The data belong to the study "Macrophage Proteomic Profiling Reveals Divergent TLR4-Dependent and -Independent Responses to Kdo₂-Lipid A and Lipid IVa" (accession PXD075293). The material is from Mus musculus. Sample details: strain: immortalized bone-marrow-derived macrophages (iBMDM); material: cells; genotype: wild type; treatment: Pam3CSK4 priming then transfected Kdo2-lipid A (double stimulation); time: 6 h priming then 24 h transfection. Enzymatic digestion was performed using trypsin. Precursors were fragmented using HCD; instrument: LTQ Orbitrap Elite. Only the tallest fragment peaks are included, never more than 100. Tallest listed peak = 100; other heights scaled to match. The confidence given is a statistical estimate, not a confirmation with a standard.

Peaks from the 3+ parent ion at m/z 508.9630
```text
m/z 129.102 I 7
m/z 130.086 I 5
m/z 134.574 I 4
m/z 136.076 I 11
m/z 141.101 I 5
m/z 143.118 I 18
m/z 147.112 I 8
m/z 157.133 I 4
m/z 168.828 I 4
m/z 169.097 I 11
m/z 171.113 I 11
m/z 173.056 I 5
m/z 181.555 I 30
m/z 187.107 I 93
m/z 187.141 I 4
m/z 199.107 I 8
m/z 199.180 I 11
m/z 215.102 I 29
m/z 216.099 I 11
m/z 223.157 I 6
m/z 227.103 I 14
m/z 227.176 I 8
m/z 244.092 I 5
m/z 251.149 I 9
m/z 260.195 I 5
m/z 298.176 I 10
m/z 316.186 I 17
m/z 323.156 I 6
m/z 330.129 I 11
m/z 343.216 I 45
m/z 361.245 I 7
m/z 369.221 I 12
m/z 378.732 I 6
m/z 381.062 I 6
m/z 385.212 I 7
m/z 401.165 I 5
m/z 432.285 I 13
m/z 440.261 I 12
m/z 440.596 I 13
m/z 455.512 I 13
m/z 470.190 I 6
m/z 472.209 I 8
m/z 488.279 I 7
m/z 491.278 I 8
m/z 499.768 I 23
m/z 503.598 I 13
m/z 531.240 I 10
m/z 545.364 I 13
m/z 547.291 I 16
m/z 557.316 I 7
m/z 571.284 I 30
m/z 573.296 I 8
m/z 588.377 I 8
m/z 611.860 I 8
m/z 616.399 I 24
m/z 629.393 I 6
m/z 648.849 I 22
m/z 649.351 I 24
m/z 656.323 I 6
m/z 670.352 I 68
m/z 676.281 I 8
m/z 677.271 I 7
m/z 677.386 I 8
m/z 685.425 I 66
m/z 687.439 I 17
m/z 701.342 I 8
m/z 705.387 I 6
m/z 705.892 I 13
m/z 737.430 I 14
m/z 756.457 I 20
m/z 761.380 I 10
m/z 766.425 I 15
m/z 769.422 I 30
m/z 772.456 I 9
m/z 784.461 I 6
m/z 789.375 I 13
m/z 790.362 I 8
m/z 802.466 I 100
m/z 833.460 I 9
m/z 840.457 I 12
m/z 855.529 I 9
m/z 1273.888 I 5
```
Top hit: [+57.0215]-REDLVVAPAGVTLK
Confidence: 30%
Could also be: RE[+57.0215]DLVVAPAGVTLK (20%); RED[+57.0215]LVVAPAGVTLK (15%)
These differ only in where the modification sits.
Assignments for the first candidate: y1-H2O 129.102; y1-NH3 130.086; y1 147.112; y2 260.195; y7²⁺ 343.216; y3 361.245; y8²⁺ 378.732; b6²⁺ 385.212; b4 571.284; y6 588.377; b5 670.352; y7 685.425; y8 756.457; b6 769.422; b7 840.457; y9 855.529